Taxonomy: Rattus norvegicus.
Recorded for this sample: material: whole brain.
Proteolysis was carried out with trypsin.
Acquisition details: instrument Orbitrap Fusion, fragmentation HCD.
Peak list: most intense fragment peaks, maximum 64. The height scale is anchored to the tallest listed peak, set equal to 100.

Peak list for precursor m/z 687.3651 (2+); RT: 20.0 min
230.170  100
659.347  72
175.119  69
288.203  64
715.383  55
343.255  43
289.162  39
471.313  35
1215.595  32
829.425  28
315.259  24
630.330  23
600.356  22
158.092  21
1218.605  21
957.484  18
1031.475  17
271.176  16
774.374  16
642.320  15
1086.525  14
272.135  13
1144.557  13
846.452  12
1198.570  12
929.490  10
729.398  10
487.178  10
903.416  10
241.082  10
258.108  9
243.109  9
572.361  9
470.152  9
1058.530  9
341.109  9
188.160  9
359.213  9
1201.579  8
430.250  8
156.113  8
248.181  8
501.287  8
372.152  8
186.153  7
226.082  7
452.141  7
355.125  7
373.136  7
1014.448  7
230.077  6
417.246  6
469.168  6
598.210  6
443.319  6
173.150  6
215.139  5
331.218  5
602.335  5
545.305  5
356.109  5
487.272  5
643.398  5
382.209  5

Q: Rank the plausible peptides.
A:
* [TMT6plex]-LQEDNQELR | 0.99

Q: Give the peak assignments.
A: {"175.119": "y(1)", "288.203": "y(2)", "417.246": "y(3)", "545.305": "y(4)", "659.347": "y(5)", "774.374": "y(6)", "903.416": "y(7)", "1031.475": "y(8)", "343.255": "b(1)", "471.313": "b(2)", "600.356": "b(3)", "715.383": "b(4)", "829.425": "b(5)", "957.484": "b(6)", "1086.525": "b(7)", "158.092": "y(1)-NH3", "271.176": "y(2)-NH3", "642.320": "y(5)-NH3", "1014.448": "y(8)-NH3", "315.259": "a(1)", "443.319": "a(2)", "572.361": "a(3)", "929.490": "a(6)", "1058.530": "a(7)", "230.077": "int. DN", "243.109": "int. NQ", "258.108": "int. QE", "355.125": "int. QED-H2O", "372.152": "int. NQE", "373.136": "int. QED", "487.178": "int. QEDN", "230.170": "intact tag"}